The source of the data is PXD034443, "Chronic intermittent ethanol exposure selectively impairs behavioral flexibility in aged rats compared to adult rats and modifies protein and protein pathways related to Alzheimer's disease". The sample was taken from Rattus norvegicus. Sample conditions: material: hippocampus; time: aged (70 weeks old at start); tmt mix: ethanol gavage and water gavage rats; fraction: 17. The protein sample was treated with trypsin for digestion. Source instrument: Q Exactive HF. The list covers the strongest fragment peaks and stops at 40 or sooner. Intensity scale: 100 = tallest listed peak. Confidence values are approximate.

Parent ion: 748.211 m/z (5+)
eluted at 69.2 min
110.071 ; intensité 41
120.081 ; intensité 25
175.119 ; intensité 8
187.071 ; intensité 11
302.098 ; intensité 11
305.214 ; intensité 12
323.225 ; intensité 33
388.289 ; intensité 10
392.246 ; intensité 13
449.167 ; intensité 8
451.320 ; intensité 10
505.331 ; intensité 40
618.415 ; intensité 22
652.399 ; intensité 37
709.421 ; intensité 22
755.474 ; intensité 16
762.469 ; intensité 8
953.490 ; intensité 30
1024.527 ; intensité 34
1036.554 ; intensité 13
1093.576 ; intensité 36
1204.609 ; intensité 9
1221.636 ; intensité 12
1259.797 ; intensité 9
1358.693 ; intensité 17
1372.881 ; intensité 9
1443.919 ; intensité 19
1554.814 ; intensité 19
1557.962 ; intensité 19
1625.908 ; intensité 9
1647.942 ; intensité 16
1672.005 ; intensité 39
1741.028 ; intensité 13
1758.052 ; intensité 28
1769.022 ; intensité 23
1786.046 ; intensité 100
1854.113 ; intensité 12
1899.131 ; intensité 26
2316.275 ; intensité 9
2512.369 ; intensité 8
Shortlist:
#1 [TMTpro]-SIFGEDALANVSIEK[TMTpro]PVHQGPDAAVTGHIR (fairly confident, 90%)
PTMs: a TMTpro tag on the N-terminus and a TMTpro tag on K15
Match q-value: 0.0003
From protein: Coatomer subunit beta (Copb1, P23514)
Residues: 899-928
Neutral mass: 3736.019 Da
Residues whose order the peaks leave open: E5-D6, L8-V11, S12-K15, P16-V17, P21-I29
Ion assignments: Imm-H at 110.071, Imm-F at 120.081, y1 at 175.119, internal GE at 187.071, internal GED at 302.098, tag ion at 305.214, b1 at 392.246, internal FGED at 449.167, b2 at 505.331, b3 at 652.399, b4 at 709.421, internal SIEK[TMTpro] at 762.469, b6 at 953.490, b7 at 1024.527, y10 at 1036.554, y11 at 1093.576, y12-NH3 at 1204.609, y12 at 1221.636, y13 at 1358.693, y15 at 1554.814, y19 at 2316.275, y21-NH3 at 2512.369